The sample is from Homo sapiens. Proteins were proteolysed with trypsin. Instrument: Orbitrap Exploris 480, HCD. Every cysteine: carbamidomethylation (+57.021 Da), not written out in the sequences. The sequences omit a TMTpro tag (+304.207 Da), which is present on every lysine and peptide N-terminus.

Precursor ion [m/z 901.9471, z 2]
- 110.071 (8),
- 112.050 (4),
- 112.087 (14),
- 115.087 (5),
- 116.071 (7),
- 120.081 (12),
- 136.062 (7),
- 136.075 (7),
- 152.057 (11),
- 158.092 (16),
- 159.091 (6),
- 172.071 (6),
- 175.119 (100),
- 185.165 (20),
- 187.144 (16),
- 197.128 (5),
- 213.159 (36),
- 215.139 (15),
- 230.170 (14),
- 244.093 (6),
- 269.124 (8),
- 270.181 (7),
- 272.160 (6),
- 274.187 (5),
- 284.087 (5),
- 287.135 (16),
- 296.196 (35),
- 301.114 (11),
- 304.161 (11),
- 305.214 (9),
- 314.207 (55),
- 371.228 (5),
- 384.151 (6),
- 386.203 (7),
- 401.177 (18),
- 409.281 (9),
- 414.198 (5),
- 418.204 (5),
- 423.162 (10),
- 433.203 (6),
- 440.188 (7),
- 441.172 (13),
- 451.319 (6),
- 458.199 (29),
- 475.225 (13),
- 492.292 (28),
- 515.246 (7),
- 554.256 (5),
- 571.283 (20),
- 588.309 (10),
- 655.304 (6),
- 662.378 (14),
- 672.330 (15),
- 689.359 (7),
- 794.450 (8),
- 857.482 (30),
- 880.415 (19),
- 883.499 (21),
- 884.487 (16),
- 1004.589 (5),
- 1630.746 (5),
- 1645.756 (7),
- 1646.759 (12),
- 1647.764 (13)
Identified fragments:
ion	m/z
y1 +R	175.12
y4 +GFL	492.29
y8	880.42
y1-NH3	158.09
b3-NH3	662.38
R-NH3 immonium	112.09
F immonium	120.08
tag ion	305.21
Likeliest peptide: NFLEDGESDGFLR
Conf.: probable
Modifications: only the fixed ones
Elemental formula: C73[13C]7H120N18[15N]2O27
Mass error: -0.6 ppm
Source protein: Transmembrane protein 59 (TMEM59, Q9BXS4)
Protein positions: 220-232
Organism: Homo sapiens
Order taken from the database: N1-D5, G6-D9, G10-L12